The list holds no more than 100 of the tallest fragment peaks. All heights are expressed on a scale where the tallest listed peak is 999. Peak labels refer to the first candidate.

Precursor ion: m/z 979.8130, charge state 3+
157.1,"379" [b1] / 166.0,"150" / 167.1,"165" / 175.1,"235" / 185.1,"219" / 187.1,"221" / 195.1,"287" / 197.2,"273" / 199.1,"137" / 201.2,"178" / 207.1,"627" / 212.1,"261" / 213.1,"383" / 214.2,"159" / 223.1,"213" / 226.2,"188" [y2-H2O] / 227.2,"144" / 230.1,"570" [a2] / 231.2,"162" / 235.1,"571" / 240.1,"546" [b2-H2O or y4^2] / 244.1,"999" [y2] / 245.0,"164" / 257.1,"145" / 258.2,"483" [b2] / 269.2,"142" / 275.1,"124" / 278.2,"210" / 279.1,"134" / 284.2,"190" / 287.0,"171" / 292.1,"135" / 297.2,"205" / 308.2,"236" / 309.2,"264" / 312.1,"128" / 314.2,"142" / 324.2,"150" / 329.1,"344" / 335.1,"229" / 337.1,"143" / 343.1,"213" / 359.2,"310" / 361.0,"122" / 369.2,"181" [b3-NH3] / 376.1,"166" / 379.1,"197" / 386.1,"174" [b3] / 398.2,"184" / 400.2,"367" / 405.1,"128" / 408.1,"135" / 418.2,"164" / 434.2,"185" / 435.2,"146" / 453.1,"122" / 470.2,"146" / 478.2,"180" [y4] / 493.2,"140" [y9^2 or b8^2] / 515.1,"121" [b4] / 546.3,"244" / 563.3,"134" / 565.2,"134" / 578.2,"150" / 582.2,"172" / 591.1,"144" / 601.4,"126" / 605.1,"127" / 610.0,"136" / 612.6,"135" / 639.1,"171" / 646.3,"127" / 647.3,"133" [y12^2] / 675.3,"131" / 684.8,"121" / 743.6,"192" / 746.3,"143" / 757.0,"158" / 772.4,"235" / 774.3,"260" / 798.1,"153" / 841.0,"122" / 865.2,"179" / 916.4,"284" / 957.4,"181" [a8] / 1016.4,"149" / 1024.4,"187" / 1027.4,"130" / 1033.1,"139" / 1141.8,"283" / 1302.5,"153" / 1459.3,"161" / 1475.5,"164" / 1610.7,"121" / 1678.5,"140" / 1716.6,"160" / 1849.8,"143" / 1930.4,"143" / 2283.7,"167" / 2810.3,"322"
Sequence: [Carbamyl]-LTQEQLDNFRQEVHGNGLSSYPHPK, possible
Precursor neutral mass: 2936.417 Da

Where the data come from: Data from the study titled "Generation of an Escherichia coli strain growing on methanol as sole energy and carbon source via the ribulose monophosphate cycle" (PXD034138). Sample source (organism): Escherichia coli. Sample conditions: material: cells. Enzyme used for proteolysis: trypsin. The measurements were made on Orbitrap Fusion Lumos. MS2 resolution: low (0.5 m/z tolerance).